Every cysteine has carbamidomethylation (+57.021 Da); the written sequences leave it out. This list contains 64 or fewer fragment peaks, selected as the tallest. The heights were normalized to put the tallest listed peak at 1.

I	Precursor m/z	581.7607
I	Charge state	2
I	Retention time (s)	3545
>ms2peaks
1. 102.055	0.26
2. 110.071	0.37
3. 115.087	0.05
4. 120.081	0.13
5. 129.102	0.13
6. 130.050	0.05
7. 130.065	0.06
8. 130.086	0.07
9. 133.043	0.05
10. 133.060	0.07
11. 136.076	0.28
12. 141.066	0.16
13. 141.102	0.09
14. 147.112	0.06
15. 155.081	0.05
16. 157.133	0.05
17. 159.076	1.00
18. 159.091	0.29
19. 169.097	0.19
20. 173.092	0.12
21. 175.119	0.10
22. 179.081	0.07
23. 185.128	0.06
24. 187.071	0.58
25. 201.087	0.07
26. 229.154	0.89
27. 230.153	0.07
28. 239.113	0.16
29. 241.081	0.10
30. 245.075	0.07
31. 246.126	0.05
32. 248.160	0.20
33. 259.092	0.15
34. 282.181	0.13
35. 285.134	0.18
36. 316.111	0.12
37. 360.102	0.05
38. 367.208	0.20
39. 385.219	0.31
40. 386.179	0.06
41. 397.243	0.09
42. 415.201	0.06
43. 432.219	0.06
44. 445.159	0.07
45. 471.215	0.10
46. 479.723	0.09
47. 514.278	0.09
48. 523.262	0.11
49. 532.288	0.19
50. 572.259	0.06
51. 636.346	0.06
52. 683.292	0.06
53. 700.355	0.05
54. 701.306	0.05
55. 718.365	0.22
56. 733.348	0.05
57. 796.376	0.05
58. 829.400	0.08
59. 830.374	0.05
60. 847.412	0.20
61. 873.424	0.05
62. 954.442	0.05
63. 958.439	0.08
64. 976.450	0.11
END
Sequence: DAEEWFHTK
Probability correct: 0.99
Modified residues: none
Chemical formula: C53H71N13O17
Calculated monoisotopic mass: 1161.5091 Da
Bond coverage: 7 of 8
Protein match: Keratin, type I cytoskeletal 13 (KRT13, P13646)
Stretches of unproven order: D1-A2
Matched peaks:
- 102.055: immonium E
- 110.071: immonium H
- 120.081: immonium F
- 129.102: y1-18
- 130.086: y1-17
- 147.112: y1
- 159.076: a2
- 159.091: immonium W
- 173.092: int. AE-28
- 187.071: b2
- 201.087: int. AE
- 239.113: int. HT
- 241.081: int. EE-18
- 248.160: y2
- 259.092: int. EE
- 285.134: int. FH
- 316.111: b3
- 367.208: y3-18
- 385.219: y3
- 386.179: int. FHT
- 415.201: y6-18^2+
- 445.159: b4
- 471.215: int. WFH
- 479.723: y7-18^2+
- 514.278: y4-18
- 532.288: y4
- 572.259: int. WFHT
- 700.355: y5-18
- 718.365: y5
- 829.400: y6-18
- 830.374: y6-17
- 847.412: y6
- 958.439: y7-18
- 976.450: y7

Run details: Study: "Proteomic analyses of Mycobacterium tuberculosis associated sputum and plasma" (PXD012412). Species in the dataset: Mycobacterium tuberculosis and Homo sapiens. Experimental condition: extract: FASP tryptic digest. Proteolysis: trypsin. Fragmentation: HCD; instrument: Q Exactive.